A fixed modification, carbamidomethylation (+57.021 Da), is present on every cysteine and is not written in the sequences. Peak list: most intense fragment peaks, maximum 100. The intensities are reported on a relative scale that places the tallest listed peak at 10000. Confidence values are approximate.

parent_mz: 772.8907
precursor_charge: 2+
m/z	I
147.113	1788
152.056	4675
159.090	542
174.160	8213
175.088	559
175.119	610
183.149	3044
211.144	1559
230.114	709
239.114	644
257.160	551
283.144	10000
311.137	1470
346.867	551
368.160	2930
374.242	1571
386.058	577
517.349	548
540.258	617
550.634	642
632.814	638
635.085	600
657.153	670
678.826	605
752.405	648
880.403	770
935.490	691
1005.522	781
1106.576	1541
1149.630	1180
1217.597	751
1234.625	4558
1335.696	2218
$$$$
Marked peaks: y1 at 147.113; int(GAT) at 230.114; y2-H2O at 257.160; a2 at 283.144; b2 at 311.137; b3 at 368.160; y3 at 374.242; y9 at 1005.522; y10 at 1106.576; y12-NH3 at 1217.597; y12 at 1234.625
Peptide matches:
1) YFGATDAFNAIVQK - probable, 90%
Mods: none; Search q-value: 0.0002; Protein's organism: Caenorhabditis elegans

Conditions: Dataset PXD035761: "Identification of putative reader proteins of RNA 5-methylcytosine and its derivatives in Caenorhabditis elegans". The origin of the sample is Caenorhabditis elegans. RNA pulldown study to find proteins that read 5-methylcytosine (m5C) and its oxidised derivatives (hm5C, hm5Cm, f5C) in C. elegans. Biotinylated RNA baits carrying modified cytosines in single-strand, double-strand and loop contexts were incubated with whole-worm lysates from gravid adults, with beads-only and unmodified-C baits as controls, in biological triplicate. Sample conditions: material: whole worm lysate, RNA bait pulldown; time: gravid adult; medium: NGM plates with E. coli HB101. Peptides were produced with trypsin as the protease. Measurements were performed with Q Exactive as the instrument. Fragment m/z values are singly charged equivalents where a charge could be assigned, and as recorded otherwise.